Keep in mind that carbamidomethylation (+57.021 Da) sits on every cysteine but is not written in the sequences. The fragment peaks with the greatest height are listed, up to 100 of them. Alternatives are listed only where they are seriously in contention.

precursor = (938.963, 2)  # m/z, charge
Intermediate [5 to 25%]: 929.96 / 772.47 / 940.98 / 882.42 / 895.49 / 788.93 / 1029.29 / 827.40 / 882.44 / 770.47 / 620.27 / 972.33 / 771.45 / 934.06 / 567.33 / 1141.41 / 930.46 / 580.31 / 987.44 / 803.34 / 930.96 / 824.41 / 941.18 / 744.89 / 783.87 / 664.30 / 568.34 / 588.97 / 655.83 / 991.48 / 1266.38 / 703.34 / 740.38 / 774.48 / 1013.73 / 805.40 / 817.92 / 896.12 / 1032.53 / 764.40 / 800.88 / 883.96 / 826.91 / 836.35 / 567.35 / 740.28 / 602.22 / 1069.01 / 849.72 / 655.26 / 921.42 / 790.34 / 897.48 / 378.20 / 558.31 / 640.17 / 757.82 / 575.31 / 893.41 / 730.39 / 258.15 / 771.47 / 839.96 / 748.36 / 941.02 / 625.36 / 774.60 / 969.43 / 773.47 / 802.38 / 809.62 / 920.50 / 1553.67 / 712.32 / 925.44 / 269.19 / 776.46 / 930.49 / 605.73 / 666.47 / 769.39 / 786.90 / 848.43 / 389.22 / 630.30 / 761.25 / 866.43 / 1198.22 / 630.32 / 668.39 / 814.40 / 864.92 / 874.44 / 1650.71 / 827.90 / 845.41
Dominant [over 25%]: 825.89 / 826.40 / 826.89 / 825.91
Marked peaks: y14++ 825.89 | precursor-H2O++ 929.96 | y15++ 882.42 | y8 895.49 | b5 567.33 | y7 824.41 | y11++ 655.83 | y9 1032.53 | b6 730.39 | y5 625.36 | y13 1553.67 | b6-H2O 712.32 | y2 269.19 | y14 1650.71 | b7 845.41
Hits: {"ILPQDYDHAQAEARHL": "99%"}
Intensity explained: 23% | Cleavages seen: 10 of 15 | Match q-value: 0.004 | From protein: Reticulocalbin-1 (RCN1, Q15293)

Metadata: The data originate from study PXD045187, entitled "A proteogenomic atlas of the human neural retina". Material from Homo sapiens was analysed. Sample conditions: material: neural retina; clinical group: healthy (no visual impairment). The proteins were cleaved with chymotrypsin. Analysis was carried out on timsTOF Pro 2. Fragment masses are of low resolution, good to about 0.5 m/z.